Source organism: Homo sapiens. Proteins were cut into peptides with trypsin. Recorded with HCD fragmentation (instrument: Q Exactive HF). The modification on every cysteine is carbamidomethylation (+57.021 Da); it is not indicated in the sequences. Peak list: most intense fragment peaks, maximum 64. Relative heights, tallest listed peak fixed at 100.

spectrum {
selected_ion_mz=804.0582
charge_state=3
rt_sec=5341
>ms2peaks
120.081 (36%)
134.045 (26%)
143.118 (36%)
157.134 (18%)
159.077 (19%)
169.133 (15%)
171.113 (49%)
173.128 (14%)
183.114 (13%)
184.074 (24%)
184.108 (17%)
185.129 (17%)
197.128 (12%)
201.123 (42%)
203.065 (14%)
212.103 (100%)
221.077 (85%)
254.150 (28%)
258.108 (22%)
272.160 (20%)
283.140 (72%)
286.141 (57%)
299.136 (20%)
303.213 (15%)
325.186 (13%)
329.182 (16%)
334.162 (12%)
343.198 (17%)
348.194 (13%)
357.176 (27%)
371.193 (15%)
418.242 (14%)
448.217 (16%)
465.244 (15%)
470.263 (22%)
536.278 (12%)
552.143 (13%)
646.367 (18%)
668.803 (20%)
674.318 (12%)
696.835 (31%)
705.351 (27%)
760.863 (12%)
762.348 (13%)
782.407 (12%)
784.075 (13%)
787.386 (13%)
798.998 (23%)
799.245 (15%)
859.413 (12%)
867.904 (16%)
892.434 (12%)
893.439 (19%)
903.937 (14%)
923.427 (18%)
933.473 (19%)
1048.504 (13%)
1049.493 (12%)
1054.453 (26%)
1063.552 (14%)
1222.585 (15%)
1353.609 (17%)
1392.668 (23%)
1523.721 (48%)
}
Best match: VADALTNAVAHVDDMPNALSALSD
Estimated probability: 0.90
Also possible: none
PTMs: none; Bond coverage: 11 of 23; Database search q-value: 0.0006; Protein match: Hemoglobin subunit alpha (HBA1, P69905); Residues: 63-86; Protein's organism: Homo sapiens; Neutral mass: 2409.153 Da; Cleavage: one end was not made by the enzyme; Residues whose order the peaks leave open: V1-A2, T6-H11, V12-D14, P16-N17, A18-A21
Interpreted peaks: y1+ +D 134.045 | y2+ +S 221.077 | y3+ +L 334.162 | b2+ +VA 171.113 | b3+ +D 286.141 | b4+ +A 357.176 | b5+ +L 470.263 | b11+ 1063.552 | b14+ +VDD 1392.668 | b14++ 696.835 | b15+ +M 1523.721 | b15++ 762.348 | b17++ +PN 867.904 | y2-H2O+ 203.065 | b17-NH3++ 859.413 | a2+ 143.118 | a4+ 329.182 | internal ALS-H2O 254.150 | internal ADA 258.108 | internal ALS 272.160 | internal PNA 283.140 | internal ALSA 343.198 | internal ADAL 371.193